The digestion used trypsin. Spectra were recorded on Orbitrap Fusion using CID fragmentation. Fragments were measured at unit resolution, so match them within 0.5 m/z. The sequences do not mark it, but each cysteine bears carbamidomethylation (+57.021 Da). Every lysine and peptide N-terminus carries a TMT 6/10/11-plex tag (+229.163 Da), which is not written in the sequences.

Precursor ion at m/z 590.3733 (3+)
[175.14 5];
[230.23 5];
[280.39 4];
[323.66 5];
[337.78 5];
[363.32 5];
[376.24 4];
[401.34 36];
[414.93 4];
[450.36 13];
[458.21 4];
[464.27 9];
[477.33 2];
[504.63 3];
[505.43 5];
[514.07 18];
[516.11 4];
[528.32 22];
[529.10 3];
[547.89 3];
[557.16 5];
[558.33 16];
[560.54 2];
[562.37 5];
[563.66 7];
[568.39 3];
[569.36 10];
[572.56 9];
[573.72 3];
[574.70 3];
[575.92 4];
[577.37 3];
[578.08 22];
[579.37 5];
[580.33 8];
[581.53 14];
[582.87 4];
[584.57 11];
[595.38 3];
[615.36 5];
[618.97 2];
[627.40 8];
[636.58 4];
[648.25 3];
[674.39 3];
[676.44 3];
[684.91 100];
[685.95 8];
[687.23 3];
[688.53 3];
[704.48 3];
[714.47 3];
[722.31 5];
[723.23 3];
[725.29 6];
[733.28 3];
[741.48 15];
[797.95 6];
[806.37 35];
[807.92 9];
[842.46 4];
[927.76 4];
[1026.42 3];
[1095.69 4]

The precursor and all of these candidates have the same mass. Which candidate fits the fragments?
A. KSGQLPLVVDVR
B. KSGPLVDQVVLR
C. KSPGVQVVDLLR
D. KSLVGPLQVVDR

The peptide is KSPGVQVVDLLR (C).

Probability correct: 99%
Assignments:
m/z 175.14: y1
m/z 401.34: y3
m/z 464.27: b5++
m/z 528.32: b6++
m/z 569.36: b7-NH3++ or b7-H2O++
m/z 578.08: b7++
m/z 584.57: p-H2O+++
m/z 615.36: y5
m/z 627.40: b8++
m/z 674.39: b2
m/z 684.91: b9++
m/z 714.47: y6
m/z 741.48: b10++
m/z 842.46: y7
m/z 927.76: b5
m/z 1095.69: y10